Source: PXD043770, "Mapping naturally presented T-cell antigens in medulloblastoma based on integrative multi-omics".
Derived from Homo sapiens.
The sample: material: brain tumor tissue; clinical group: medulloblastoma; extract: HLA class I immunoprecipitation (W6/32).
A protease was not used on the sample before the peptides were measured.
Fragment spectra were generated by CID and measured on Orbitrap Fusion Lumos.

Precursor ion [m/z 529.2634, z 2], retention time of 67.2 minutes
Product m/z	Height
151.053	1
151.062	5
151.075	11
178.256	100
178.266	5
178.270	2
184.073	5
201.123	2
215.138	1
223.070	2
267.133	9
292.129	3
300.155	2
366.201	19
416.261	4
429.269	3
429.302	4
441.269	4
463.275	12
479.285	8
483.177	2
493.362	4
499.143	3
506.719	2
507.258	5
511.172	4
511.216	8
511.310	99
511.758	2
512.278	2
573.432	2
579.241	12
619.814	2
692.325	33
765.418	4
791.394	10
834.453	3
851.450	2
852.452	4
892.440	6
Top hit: ATYNEIVTF, 98%
Theoretical neutral mass: 1056.5128 Da; Intensity explained: 24%; Protein: RNA-binding protein FXR1 (FXR1, P51114); Position in protein: 101-109; Taxon: Homo sapiens; Neutral mass: 1056.512 Da
Interpreted peaks:
267.133: y2
366.201: y3
479.285: y4
579.241: b5
692.325: b6
791.394: b7
892.440: b8